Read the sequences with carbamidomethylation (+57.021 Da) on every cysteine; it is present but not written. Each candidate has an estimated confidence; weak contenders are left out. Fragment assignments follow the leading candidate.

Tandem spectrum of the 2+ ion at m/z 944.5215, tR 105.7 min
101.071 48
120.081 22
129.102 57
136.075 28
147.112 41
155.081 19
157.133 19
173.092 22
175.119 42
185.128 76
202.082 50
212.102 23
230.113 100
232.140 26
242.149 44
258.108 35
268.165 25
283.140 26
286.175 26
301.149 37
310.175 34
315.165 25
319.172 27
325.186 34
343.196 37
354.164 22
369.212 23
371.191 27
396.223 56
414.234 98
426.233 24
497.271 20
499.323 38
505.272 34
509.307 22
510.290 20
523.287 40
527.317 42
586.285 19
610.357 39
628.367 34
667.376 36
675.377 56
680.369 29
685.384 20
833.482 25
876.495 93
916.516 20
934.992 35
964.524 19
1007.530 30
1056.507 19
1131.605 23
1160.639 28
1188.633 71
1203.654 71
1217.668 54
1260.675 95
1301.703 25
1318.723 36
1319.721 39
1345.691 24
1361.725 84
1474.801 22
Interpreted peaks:
147.112 y1
310.175 y2
680.369 y5
876.495 y7
1007.530 y8
1203.654 y10
1260.675 y11
1361.725 y12
1474.801 y13
185.128 b2
286.175 b3
414.234 b4
527.317 b5
628.367 b6
685.384 b7
129.102 y1-H2O
268.165 b3-H2O
396.223 b4-H2O
509.307 b5-H2O
510.290 b5-NH3
610.357 b6-H2O
667.376 b7-H2O
157.133 a2
499.323 a5
155.081 int(GP)
173.092 int(AT)
212.102 int(TQ-H2O)
230.113 int(TQ)
242.149 int(QL)
283.140 int(ATQ-H2O)
301.149 int(ATQ)
325.186 int(TQL-H2O)
343.196 int(TQL)
369.212 int(LTGP)
101.071 Imm-Q
136.075 Imm-Y
Best hit: LATQLTGPVMPVRN[Deamidated]VYK
Probability: 70%
Competing matches: LATQLTGPVMPVR[Deamidated]NVYK (30%)
Protein match: Large ribosomal subunit protein eL13 (RPL13, P26373); Species: Homo sapiens; Measured neutral mass: 1887.028 Da

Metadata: The material is from Homo sapiens. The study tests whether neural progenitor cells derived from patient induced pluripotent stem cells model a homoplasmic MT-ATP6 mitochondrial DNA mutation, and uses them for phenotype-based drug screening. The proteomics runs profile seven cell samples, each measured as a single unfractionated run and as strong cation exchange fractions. The protease used was trypsin. Fragment ions were generated by HCD.